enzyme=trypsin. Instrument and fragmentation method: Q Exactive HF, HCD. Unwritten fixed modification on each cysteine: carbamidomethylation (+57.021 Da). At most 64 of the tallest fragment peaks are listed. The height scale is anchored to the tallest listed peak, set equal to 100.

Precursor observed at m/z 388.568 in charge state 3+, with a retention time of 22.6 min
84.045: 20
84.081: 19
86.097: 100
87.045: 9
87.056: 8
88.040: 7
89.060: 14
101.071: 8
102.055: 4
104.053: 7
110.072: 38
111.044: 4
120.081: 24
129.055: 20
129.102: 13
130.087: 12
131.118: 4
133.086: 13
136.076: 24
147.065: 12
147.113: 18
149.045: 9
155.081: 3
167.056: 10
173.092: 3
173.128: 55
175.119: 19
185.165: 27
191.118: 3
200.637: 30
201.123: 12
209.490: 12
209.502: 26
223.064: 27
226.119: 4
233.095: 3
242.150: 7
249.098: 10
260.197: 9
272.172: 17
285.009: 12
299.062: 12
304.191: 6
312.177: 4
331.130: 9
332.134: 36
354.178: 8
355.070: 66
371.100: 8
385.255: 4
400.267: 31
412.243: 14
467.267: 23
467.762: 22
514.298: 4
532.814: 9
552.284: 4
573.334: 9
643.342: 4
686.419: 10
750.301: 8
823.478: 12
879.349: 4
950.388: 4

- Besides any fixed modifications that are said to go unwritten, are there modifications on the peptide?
  Modifications to report: none.

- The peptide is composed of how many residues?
  It has 10 residues.

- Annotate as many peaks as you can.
  147.113 is y(1), 260.197 is y(2), 573.334 is y(5), 686.419 is y(6), 823.478 is y(7), 412.243 is y(7)^2, 532.814 is y(9)^2, 129.102 is y(1)-H2O, 130.087 is y(1)-NH3, 467.762 is y(8)-NH3^2, 185.165 is a(2), 84.045 is immonium Q-NH3, 84.081 is immonium K-NH3, 86.097 is immonium L/I, 87.056 is immonium N, 101.071 is immonium Q, 110.072 is immonium H

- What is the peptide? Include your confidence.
  VIQHLNAQLK (0.99)

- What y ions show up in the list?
  y1, y2, y5, y6, y7 and y9.

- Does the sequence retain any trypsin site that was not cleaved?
  None.

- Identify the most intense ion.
  m/z 86.097: immonium L/I, the immonium ion of leucine or isoleucine.

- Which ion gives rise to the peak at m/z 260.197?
  The signal at m/z 260.197 corresponds to y(2), namely the last 2 residues (LK), charge 1+.